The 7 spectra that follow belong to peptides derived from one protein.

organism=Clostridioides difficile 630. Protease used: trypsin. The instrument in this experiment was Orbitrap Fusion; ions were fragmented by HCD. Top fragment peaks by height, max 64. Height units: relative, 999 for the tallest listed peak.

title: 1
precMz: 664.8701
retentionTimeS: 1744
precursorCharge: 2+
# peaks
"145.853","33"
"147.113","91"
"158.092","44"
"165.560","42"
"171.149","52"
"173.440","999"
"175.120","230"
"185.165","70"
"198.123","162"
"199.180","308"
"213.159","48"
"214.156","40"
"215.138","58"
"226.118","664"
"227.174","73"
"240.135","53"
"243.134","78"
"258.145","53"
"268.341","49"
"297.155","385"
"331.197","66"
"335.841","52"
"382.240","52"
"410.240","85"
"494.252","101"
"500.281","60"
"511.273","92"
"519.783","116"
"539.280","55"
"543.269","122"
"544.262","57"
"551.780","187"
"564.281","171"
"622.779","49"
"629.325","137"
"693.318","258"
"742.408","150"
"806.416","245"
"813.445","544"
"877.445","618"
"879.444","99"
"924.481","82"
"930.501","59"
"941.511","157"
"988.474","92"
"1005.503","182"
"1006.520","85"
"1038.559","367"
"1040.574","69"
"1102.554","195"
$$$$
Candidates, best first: {"LIPQAIELM[Oxidation]ER": 0.90}
Peak identities:
158.09: y1-NH3
175.12: y1
199.18: a2
227.17: b2
297.16: int. PQA
410.24: int. IPQA
494.25: y8-H2O++
500.28: y4-CH4SO
519.78: y9-CH4SO++
539.28: int. PQAIE
543.27: y9-NH3++
551.78: y9++
564.28: y4
629.33: y5-CH4SO
693.32: y5
742.41: y6-CH4SO
806.42: y6
813.45: y7-CH4SO
877.45: y7
941.51: y8-CH4SO
988.47: y8-NH3
1005.50: y8
1038.56: y9-CH4SO
1102.55: y9

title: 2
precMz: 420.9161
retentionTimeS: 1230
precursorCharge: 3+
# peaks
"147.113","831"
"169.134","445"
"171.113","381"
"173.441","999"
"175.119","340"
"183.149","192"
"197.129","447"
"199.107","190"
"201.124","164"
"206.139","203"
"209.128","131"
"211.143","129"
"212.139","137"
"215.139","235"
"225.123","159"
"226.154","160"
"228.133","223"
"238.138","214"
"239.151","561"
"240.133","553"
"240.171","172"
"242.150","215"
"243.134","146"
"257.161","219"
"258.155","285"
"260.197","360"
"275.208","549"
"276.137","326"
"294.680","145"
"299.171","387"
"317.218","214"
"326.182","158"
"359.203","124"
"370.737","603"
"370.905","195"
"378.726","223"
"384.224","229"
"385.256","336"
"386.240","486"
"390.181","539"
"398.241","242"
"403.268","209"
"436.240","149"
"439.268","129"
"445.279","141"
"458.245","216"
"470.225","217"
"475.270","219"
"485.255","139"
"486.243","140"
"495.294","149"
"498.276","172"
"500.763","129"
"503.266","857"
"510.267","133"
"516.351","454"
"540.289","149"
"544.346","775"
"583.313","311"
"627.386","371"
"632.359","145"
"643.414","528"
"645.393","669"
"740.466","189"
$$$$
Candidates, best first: {"M[Oxidation]KNLLEIQKK": 0.99}
Peak identities:
147.11: y1
212.14: b2-CH4SO
243.13: b4-H2O++
275.21: y2
276.14: b2
326.18: b3-CH4SO
370.74: y6-H2O++
385.26: y3-H2O
386.24: y3-NH3
390.18: b3
403.27: y3
439.27: b4-CH4SO
475.27: a4
485.26: b4-H2O
486.24: b4-NH3
503.27: b4
516.35: y4
627.39: y5-H2O
645.39: y5
740.47: y6-H2O

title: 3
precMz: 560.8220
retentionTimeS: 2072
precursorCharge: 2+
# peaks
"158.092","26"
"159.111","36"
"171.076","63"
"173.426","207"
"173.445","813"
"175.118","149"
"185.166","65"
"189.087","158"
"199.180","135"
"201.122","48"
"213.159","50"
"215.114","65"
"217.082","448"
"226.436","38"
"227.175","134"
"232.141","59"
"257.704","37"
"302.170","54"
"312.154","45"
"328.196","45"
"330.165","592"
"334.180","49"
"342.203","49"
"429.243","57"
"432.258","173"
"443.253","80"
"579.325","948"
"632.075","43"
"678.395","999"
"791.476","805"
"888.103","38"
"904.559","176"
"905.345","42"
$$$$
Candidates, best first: {"TDILVFSIGR": 0.99}
Peak identities:
158.09: y1-NH3
175.12: y1
185.17: int. LV-CO
189.09: a2
199.18: int. IL-CO
201.12: int. SI
213.16: int. LV
215.11: y2-NH3
217.08: b2
227.18: int. IL
232.14: y2
302.17: a3
312.15: b3-H2O
328.20: y3-NH3
330.17: b3
342.20: int. DIL
432.26: y4
443.25: b4
579.33: y5
678.40: y6
791.48: y7
904.56: y8

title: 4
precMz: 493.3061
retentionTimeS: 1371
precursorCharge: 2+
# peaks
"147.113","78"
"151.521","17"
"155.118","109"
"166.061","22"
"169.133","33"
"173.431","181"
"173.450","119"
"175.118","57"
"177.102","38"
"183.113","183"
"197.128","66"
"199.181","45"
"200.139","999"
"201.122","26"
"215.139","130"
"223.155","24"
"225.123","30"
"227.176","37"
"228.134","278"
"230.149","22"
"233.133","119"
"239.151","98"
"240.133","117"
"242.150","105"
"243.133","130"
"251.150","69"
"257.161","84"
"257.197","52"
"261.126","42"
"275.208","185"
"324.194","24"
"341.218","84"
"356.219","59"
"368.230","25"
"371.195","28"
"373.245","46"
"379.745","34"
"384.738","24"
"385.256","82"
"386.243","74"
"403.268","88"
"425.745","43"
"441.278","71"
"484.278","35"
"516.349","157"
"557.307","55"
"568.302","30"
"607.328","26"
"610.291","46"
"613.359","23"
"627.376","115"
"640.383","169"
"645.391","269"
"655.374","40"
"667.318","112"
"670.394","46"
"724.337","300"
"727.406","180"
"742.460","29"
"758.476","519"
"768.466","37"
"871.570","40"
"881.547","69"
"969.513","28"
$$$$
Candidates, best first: {"NLLEIQKK": 0.99}
Peak identities:
147.11: y1
199.18: int. LL-CO
200.14: a2
215.14: int. LE-CO
225.12: int. LE-H2O
227.18: int. LL
228.13: b2
242.15: int. IQ
243.13: int. LE
257.16: int. QK
257.20: y2-H2O
275.21: y2
324.19: b3-NH3
341.22: b3
356.22: int. LLE
371.20: int. EIQ
379.75: y6++
385.26: y3-H2O
386.24: y3-NH3
403.27: y3
484.28: int. LEIQ
516.35: y4
627.38: y5-H2O
645.39: y5
758.48: y6

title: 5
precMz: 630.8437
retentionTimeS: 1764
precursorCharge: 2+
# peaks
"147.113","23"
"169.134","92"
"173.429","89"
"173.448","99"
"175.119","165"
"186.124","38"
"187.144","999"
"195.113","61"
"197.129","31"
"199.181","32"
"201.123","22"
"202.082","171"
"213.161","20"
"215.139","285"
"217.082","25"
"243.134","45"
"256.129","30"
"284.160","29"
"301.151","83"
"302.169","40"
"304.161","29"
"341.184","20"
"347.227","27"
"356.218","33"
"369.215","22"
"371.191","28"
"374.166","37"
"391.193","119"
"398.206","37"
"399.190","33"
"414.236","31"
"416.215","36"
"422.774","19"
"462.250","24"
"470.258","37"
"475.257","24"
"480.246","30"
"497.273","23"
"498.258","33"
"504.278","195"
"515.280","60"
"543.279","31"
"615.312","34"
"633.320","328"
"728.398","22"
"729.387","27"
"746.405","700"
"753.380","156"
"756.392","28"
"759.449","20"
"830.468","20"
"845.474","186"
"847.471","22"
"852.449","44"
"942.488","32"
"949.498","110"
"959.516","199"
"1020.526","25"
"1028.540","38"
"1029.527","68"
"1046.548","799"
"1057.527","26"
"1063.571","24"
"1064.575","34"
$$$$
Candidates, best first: {"TLSNVLEISER": 0.99}
Peak identities:
175.12: y1
187.14: a2
197.13: b2-H2O
201.12: int. LS
202.08: int. SN
213.16: int. VL
215.14: b2
217.08: int. SE
243.13: int. LE
284.16: b3-H2O
301.15: int. SNV
302.17: b3
304.16: y2
356.22: int. LEI
374.17: y3-NH3
391.19: y3
398.21: b4-H2O
399.19: b4-NH3
414.24: y7-H2O++
416.22: b4
497.27: b5-H2O
498.26: b5-NH3
504.28: y4
515.28: b5
615.31: y5-H2O
633.32: y5
728.40: y6-H2O
746.41: y6
845.47: y7
942.49: y8-NH3
959.52: y8
1028.54: y9-H2O
1029.53: y9-NH3
1046.55: y9

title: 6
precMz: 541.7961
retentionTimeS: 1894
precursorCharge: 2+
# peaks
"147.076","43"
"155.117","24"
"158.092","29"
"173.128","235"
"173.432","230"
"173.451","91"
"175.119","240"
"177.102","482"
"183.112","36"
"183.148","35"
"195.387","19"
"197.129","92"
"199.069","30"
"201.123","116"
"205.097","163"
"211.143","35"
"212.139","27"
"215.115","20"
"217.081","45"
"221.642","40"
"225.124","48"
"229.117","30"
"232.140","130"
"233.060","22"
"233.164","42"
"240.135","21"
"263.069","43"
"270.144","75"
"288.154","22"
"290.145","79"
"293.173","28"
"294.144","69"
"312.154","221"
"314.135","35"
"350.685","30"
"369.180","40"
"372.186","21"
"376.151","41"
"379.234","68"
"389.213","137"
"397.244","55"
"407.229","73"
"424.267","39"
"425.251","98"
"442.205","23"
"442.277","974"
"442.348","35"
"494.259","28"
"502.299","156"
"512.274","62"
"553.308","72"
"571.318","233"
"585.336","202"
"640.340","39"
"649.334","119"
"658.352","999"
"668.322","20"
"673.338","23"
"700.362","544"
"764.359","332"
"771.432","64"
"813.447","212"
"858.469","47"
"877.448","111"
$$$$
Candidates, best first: {"[Gln->pyro-Glu]-QISLSEPIGR": 0.99}
Peak identities:
158.09: y1-NH3
173.13: int. IS-CO
175.12: y1
183.11: int. IS-H2O
183.15: int. PI-CO
197.13: a2
199.07: int. SE-H2O
201.12: int. IS
211.14: int. PI
215.12: y2-NH3
217.08: int. SE
225.12: b2
232.14: y2
270.14: int. SLS-H2O
288.15: int. SLS
294.14: b3-H2O
312.15: b3
314.14: int. SEP
407.23: b4-H2O
424.27: y4-H2O
425.25: y4-NH3
442.28: y4
494.26: b5-H2O
512.27: b5
553.31: y5-H2O
571.32: y5
640.34: y6-H2O
658.35: y6
771.43: y7
858.47: y8
Probable second peptide in the scan: GFIDM[Oxidation]IVDR, charge 2, m/z 541.27; its peaks: b2 205.10, y2 290.15, y3 389.21, y4 502.30, y5 649.33, y6 764.36, y7 877.45

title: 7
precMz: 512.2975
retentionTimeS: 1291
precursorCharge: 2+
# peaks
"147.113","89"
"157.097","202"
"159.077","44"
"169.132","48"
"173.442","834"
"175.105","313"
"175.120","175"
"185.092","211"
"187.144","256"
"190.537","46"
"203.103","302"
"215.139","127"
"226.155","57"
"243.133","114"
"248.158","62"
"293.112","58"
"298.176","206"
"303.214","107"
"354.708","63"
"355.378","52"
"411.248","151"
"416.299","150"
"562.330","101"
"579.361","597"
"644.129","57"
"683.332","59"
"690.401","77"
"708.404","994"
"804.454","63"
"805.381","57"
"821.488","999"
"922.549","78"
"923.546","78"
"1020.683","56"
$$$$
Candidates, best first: {"TTLEYIKR": 0.99}
Peak identities:
175.12: y1
185.09: b2-H2O
187.14: int. TL-CO
203.10: b2
215.14: int. TL
243.13: int. LE
293.11: int. EY
298.18: b3-H2O
303.21: y2
354.71: y5++
411.25: y6++
416.30: y3
562.33: y4-NH3
579.36: y4
690.40: y5-H2O
708.40: y5
804.45: y6-NH3
821.49: y6

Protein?
Transcriptional regulator, SorC family (cggR, Q181U1).

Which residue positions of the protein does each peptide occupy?
MKNLLEIQKK (1-10), NLLEIQKK (3-10), LIPQAIELMER (11-21), QISLSEPIGR (28-37), TLSNVLEISER (39-49), TTLEYIKR (226-233), TDILVFSIGR (234-243).

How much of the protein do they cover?
60 of its 340 residues (18%).